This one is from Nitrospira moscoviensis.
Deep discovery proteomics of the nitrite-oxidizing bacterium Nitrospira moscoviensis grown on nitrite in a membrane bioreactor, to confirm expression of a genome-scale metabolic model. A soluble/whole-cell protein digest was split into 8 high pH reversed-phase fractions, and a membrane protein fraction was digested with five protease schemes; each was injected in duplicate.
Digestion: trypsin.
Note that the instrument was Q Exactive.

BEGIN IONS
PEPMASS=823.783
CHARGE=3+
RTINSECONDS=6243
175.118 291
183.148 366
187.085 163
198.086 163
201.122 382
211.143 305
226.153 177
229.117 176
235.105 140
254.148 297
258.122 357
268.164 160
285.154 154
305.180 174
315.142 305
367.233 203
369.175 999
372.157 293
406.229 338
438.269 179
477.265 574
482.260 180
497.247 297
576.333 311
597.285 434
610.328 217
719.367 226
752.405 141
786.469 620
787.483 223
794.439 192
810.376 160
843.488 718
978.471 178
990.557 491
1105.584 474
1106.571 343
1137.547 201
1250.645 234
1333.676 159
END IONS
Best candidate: AWGISIIAAPGVDIDFGPLVATSAK, probability 90%
Chemical formula: C115H181N27O33 | Bonds covered: 10 of 24 | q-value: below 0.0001 | Measured neutral mass: 2468.327 Da
Matched peaks: 183.148: internal-PL-28, 201.122: y2-17, 211.143: internal-PL, 229.117: internal-DI, 254.148: internal-PGV, 258.122: b2, 268.164: internal-GPL, 305.180: y3, 315.142: b3, 367.233: internal-GPLV, 369.175: internal-PGVD, 406.229: y4, 477.265: y5, 482.260: internal-PGVDI, 497.247: b5-18, 576.333: y6, 597.285: internal-PGVDID, 610.328: b6-18, 786.469: y8, 843.488: y9, 990.557: y10, 1105.584: y11